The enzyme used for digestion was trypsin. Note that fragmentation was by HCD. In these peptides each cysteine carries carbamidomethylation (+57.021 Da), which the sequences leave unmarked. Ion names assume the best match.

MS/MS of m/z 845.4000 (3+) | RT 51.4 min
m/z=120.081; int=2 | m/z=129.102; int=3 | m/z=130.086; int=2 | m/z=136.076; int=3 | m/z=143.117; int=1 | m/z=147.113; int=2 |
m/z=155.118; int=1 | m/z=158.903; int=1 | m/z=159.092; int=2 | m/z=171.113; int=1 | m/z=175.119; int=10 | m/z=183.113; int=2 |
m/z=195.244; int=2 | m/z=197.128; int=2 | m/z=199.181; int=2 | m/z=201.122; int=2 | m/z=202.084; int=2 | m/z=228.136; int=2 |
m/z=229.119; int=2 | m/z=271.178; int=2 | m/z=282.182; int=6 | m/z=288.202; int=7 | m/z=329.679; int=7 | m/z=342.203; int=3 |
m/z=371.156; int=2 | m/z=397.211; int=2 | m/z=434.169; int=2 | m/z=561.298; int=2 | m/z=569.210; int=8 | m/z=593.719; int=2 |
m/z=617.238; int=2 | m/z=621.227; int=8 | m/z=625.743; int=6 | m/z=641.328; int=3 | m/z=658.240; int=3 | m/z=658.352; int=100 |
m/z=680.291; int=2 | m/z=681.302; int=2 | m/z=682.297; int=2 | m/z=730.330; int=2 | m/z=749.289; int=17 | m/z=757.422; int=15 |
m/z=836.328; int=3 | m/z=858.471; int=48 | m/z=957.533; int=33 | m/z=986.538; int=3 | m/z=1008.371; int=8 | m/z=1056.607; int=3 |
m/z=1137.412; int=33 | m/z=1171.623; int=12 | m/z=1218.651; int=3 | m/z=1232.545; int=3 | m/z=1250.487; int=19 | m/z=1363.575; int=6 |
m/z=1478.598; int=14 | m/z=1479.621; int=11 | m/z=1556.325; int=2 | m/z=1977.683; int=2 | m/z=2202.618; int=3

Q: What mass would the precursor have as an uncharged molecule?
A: In daltons, 2533.178, from (m/z − 1.00728) × 3.

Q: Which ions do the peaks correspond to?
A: 175.119 [y1 +R], 288.202 [y2 +L], 561.298 [y5 +SGE], 658.352 [y6 +P], 329.679 [y6++], 757.422 [y7 +V], 858.471 [y8 +T], 957.533 [y9 +V], 1056.607 [y10 +V], 1171.623 [y11 +D], 621.227 [b5], 749.289 [b6 +Q], 836.328 [b7 +S], 1008.371 [b9 +GD], 1137.412 [b10 +E], 569.210 [b10++], 1250.487 [b11 +L], 625.743 [b11++], 1363.575 [b12 +L], 682.297 [b12++], 1478.598 [b13 +D], 271.178 [y2-NH3], 641.328 [y6-NH3], 617.238 [b11-NH3++], 183.113 [internal VT-H2O], 197.128 [internal VP], 201.122 [internal VT], 229.119 [internal LD], 342.203 [internal LLD], 371.156 [internal PSGE]

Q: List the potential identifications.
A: [-17.0265]-QHNEEQSGDELLDVVTVPSGELR (90%)

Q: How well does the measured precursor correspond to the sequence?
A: The calculated m/z is 845.4050, so the error is -5.9 ppm.

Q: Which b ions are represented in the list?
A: b5, b6, b7, b9, b10, b11, b12 and b13.